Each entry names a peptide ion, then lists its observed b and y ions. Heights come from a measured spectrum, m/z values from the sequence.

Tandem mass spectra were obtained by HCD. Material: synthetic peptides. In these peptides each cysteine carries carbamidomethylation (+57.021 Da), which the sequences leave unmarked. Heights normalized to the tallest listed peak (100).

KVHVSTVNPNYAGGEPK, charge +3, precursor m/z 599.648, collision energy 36
147.113	10	y1
228.171	2	b2
244.166	100	y2
326.692	5	b6++
365.230	11	b3
373.208	2	y3
376.227	5	b7++
430.230	7	y4
433.248	6	b8++
464.298	17	b4
466.727	15	y9++
481.775	3	b9++
487.251	47	y5
551.330	5	b5
558.288	45	y6
620.328	2	b11++
652.378	17	b6
721.352	37	y7
751.446	17	b7
835.394	20	y8
865.489	29	b8
932.447	24	y9
1046.490	2	y10
1076.585	2	b10

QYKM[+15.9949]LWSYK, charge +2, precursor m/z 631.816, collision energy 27
147.113	86	y1
292.129	25	b2
310.176	73	y2
397.208	100	y3
420.224	10	b3
486.255	61	y7++
558.763	17	b8++
567.260	7	b4
567.786	24	y8++
583.287	74	y4
680.344	6	b5
696.372	56	y5
843.407	53	y6
866.423	11	b6
953.455	9	b7
971.502	70	y7
1116.518	14	b8
1134.565	10	y8

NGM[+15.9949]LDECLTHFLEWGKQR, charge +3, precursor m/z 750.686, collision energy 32
172.072	19	b2
175.119	32	y1
303.178	8	y2
319.107	54	b3
337.690	5	y5++
431.272	6	y3
488.294	27	y4
532.288	5	y8++
600.817	22	y9++
651.341	22	y10++
674.373	40	y5
707.883	14	y11++
787.898	32	y12++
803.416	38	y6
852.420	49	y13++
909.933	100	y14++
916.500	41	y7
966.475	88	y15++
1039.993	7	y16++
1063.568	40	y8
1200.627	25	y9
1301.675	15	y10
1414.759	7	y11

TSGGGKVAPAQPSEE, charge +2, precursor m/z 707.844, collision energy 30
148.060	4	y1
189.087	6	b2
277.103	9	y2
364.135	9	y3
461.188	100	y4
477.754	6	b11++
488.246	4	b6
526.280	1	b12++
569.796	1	b13++
587.315	8	b7
589.246	3	y5
658.352	30	b8
755.405	2	b9
757.336	13	y7
826.442	11	b10
828.373	2	y8
954.500	68	b11
1138.585	3	b13
1226.601	2	y13

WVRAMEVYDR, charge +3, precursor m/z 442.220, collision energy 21
175.119	17	y1
227.108	10	y3++
276.642	10	y4++
286.155	4	b2
290.146	16	y2
322.671	6	b5++
387.192	16	b6++
453.209	100	y3
513.293	4	b4
520.253	37	y8++
552.278	38	y4
569.787	59	y9++
644.334	11	b5
681.320	16	y5
773.376	36	b6
872.445	5	b7

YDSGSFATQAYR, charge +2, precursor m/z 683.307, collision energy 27
175.119	16	y1
279.098	83	b2
338.182	21	y2
366.130	20	b3
409.219	28	y3
423.151	5	b4
428.719	3	y7++
472.235	2	y8++
510.183	10	b5
537.278	29	y4
544.262	9	y10++
601.775	1	y11++
638.326	82	y5
657.251	5	b6
709.363	100	y6
728.289	5	b7
829.336	2	b8
856.431	79	y7
943.463	40	y8
957.395	1	b9
1000.485	44	y9
1028.432	2	b10
1087.517	85	y10
1202.544	27	y11

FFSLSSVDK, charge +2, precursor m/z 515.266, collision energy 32
147.113	4	y1
262.140	13	y2
295.144	17	b2
361.208	5	y3
382.176	5	b3
448.240	7	y4
535.272	21	y5
648.356	13	y6
735.388	100	y7
882.457	19	y8

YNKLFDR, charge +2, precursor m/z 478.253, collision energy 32
175.119	41	y1
278.114	17	b2
290.146	7	y2
339.700	19	y5++
396.722	24	y6++
406.208	3	b3
437.214	59	y3
519.293	7	b4
550.298	100	y4
678.393	63	y5
781.388	2	b6
792.436	21	y6

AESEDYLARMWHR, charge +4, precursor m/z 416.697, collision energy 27
175.119	14	y1
201.087	16	b2
288.119	2	b3
312.178	3	y2
323.845	2	y7+++
378.199	2	y8+++
393.203	4	y5++
428.722	54	y6++
485.264	54	y7++
488.566	2	y11+++
498.257	3	y3
532.189	3	b5
566.795	41	y8++
624.309	100	y9++
629.298	4	y4
688.830	20	y10++
732.346	4	y11++

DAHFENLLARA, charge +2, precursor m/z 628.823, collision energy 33
187.071	4	b2
246.156	6	y2
317.193	9	y3
324.130	93	b3
414.188	3	b7++
430.277	11	y4
471.199	12	b4
535.791	100	y9++
543.361	8	y5
571.309	13	y10++
584.299	6	b10++
657.404	22	y6
714.284	4	b6
786.447	52	y7
827.368	5	b7
933.515	81	y8
940.452	2	b8
1011.489	1	b9
1070.574	4	y9

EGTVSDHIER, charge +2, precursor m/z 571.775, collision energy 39
175.119	50	y1
187.071	16	b2
288.119	15	b3
304.162	20	y2
335.169	3	y5++
378.685	15	y6++
417.246	24	y3
428.220	6	y7++
478.743	1	y8++
507.254	3	y9++
554.305	100	y4
669.331	24	y5
756.363	94	y6
855.432	24	y7
956.480	5	y8
1013.501	5	y9